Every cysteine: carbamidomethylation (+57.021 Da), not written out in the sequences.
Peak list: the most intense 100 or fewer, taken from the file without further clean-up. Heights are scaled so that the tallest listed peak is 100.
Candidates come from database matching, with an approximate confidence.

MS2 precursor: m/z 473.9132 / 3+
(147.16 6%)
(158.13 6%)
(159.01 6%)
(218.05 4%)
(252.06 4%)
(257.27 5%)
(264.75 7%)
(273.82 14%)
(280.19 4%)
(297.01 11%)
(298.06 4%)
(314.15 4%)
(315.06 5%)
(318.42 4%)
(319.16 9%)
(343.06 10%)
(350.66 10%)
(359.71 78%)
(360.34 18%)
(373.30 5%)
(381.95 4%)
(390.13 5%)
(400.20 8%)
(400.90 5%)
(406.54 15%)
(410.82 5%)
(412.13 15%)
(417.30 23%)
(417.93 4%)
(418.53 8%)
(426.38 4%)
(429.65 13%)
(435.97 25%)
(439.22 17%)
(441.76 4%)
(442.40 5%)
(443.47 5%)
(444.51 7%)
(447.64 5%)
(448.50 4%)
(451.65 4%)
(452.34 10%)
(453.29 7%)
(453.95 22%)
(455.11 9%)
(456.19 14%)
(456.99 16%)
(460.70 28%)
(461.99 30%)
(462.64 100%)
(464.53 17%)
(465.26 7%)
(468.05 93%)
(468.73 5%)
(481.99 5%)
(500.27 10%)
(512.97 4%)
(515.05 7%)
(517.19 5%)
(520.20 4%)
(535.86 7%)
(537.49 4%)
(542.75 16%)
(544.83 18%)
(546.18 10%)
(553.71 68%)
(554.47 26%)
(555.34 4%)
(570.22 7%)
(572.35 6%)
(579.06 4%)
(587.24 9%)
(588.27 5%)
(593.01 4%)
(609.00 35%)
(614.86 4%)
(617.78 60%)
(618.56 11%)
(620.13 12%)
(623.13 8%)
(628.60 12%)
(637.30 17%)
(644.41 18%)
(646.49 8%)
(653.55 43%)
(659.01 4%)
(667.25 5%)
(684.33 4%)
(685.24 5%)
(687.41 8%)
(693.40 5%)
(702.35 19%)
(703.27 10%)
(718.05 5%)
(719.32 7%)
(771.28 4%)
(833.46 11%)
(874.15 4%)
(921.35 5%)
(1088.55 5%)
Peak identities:
- 147.16: y1
- 218.05: y2
- 319.16: y3
- 546.18: y5
- 273.82: y5 2+
- 359.71: y7 2+
- 833.46: y8
- 417.30: y8 2+
- 460.70: y9 2+
- 553.71: y10 2+
- 617.78: y11 2+
- 653.55: y12 2+
- 435.97: y12 3+
- 314.15: b3
- 500.27: b4
- 587.24: b5
- 702.35: b6
- 637.30: b12 2+
- 544.83: y10-H2O 2+
- 609.00: y11-H2O 2+
- 644.41: y12-H2O 2+ or y6-NH3
- 468.05: prec-H2O 3+
- 159.01: W immonium
- 703.27: b6 M+1
ID: NAKWSN[+0.9840]GDKVTAK
How sure: very high, 98%
PTMs: deamidation on N6; Precursor mass error: +1.7 ppm; Share of listed intensity explained: 47%; Source protein: Oligopeptide ABC transporter, substrate binding protein (oppA, F9UN51); Residues whose order the peaks leave open: G7-D8, K9-V10

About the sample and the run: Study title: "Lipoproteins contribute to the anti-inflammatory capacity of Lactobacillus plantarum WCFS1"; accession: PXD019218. Source organism: Lactiplantibacillus plantarum WCFS1. The sample: strain: WCFS1; material: culture supernatant proteins; medium: chemically defined medium; extract: TCA precipitation, SDS-PAGE gel slices; genotype: lgt deletion mutant; fraction: gel slice 1. Digestion enzyme: trypsin. MS2 spectra: CID, acquired on LTQ Orbitrap. Fragments were measured at unit resolution, so match them within 0.5 m/z.